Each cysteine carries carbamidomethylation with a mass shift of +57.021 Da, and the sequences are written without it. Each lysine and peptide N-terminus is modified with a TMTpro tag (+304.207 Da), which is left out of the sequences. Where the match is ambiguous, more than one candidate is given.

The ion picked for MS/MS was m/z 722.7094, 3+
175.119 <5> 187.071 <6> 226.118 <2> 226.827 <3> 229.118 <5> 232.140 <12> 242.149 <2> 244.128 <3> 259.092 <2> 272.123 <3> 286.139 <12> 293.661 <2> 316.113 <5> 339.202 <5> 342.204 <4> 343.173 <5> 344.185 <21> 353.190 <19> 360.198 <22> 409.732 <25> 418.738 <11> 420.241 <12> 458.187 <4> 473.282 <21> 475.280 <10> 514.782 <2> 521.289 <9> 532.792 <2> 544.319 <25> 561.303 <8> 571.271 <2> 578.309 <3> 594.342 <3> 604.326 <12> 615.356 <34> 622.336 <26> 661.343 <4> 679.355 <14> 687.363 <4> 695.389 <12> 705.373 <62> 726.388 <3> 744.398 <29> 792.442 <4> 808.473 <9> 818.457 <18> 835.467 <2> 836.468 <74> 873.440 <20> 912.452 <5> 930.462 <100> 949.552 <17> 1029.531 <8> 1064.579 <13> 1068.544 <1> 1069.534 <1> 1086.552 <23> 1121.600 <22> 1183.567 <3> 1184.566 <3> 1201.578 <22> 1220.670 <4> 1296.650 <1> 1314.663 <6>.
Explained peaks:
m/z 175.119: y1
m/z 187.071: int. GE
m/z 229.118: int. ID
m/z 232.140: y2
m/z 242.149: int. IQ
m/z 259.092: int. EE
m/z 272.123: int. DGV
m/z 286.139: int. IDG
m/z 316.113: int. GEE
m/z 342.204: int. IID
m/z 343.173: y3-NH3
m/z 360.198: y3
m/z 420.241: b1
m/z 473.282: y4
m/z 521.289: b2
m/z 544.319: y5
m/z 594.342: a3
m/z 604.326: b3-H2O
m/z 622.336: b3
m/z 705.373: b4-H2O
m/z 808.473: a5
m/z 818.457: b5-H2O
m/z 836.468: b5
m/z 949.552: b6
m/z 1064.579: b7
m/z 1121.600: b8
m/z 1220.670: b9
Top hit: DTTTIIDGVGEESAIQGR, probability 0.99
Modifications: only the fixed ones; Calculated monoisotopic mass: 2165.1136 Da; Explained intensity: 49%; Measured neutral mass: 2165.106 Da

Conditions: Peptides were generated by digestion with trypsin. MS/MS acquired on Orbitrap Fusion Lumos.